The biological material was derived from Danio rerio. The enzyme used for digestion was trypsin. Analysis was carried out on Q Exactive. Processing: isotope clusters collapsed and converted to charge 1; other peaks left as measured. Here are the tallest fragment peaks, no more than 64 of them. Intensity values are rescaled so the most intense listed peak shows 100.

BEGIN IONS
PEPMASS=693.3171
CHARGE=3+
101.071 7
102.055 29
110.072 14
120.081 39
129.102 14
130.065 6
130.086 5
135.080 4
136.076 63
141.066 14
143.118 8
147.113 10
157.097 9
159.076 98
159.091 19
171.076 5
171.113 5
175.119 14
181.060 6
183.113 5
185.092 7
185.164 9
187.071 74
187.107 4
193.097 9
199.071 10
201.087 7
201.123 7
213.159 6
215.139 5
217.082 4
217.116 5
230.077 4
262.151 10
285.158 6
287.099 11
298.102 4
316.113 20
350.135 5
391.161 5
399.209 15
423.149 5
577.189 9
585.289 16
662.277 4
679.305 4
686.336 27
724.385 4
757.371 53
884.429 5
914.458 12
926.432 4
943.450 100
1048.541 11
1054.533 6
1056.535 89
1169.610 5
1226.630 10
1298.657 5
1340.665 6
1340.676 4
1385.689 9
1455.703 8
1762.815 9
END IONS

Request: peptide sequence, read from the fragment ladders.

Precursor m/z = 693.3171, charge = 3+, neutral mass = 2076.929 Da.

From a start of water plus a proton (19.018), the y ions read from the C-terminal end:
y1 175.119: +156.101 = R
y2 262.151: +87.032 = S
y3 399.209: +137.058 = H
y4 585.289: +186.080 = W
y5 686.336: +101.047 = T
y6 757.371: +71.035 = A
y7 943.450: +186.079 = W
y8 1056.535: +113.085 = L/I
y9 1169.610: +113.075 = L/I
y10 1226.630: +57.020 = G
y11 1340.676: +114.046 = N
y12 1455.703: +115.027 = D
y? 1762.815: +307.112 = a mass that would fit C(+57.02) + F
Between the last y ion and the whole peptide (MH+): 315.12 = a mass that would fit E + W

b series from the N-terminal end, starting value H+ (1.007):
b? 187.071: +186.064 = a mass that would fit W, or A + D, or E + G
b? 316.113: +129.042 = E

That gives (186.064 Da)E(307.112 Da)DNGLLWATWHSR; these steps do not settle the rest. L stands for leucine or isoleucine, which have the same mass.

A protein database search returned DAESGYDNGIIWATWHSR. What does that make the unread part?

DA weighs 186.064, for the gap of 186.064.
SGY weighs 307.117, for the gap of 307.112.
Total: 2076.929 Da calculated, 2076.929 Da from the precursor.

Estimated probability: 0.99
What each peak is:
175.119: y1 +R
262.151: y2 +S
399.209: y3 +H
585.289: y4 +W
686.336: y5 +T
757.371: y6 +A
943.450: y7 +W
1056.535: y8 +I
1169.610: y9 +I
1226.630: y10 +G
1340.676: y11 +N
1455.703: y12 +D
1762.815: y15 +SGY
187.071: b2 +DA
316.113: b3 +E
926.432: y7-NH3
298.102: b3-H2O
159.076: a2
143.118: internal-GI-CO
171.113: internal-GI
199.071: internal-ES-H2O
201.087: internal-AE
217.082: internal-ES
230.077: internal-DN
287.099: internal-DNG
423.149: internal-SGYD
102.055: imm(E)
110.072: imm(H)
136.076: imm(Y)
159.091: imm(W)